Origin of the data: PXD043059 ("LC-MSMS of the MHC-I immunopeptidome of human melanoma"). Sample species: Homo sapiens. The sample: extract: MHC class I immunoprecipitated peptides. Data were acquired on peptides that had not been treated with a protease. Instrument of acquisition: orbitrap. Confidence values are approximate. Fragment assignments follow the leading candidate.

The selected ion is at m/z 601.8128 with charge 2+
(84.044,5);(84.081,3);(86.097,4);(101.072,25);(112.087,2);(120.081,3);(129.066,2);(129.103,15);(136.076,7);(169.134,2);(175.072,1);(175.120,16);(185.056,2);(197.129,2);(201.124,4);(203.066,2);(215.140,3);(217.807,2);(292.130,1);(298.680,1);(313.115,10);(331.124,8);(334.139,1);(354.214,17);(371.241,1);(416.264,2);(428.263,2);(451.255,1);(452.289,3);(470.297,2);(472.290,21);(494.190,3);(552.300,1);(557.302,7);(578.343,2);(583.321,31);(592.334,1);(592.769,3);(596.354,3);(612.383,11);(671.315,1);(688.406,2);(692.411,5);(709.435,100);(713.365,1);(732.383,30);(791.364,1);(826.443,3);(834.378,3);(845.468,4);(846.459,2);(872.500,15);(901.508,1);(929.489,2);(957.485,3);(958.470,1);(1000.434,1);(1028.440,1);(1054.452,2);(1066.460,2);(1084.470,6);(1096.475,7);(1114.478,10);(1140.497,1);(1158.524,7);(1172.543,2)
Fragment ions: 416.264 -> y3 | 612.383 -> y5 | 709.435 -> y6 | 872.500 -> y7 | 203.066 -> b2 | 331.124 -> b3 | 494.190 -> b4 | 692.411 -> y6-NH3 | 185.056 -> b2-H2O | 313.115 -> b3-H2O | 175.072 -> a2 | 578.343 -> int PPVQR | 84.044 -> Imm-Q-NH3 | 86.097 -> Imm-L/I | 101.072 -> Imm-Q | 112.087 -> Imm-R-NH3 | 136.076 -> Imm-Y
Suggested sequence: DSQYPPVQRL [confident, 99%]
Matched intensity: 46% | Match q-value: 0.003 | Protein's organism: Homo sapiens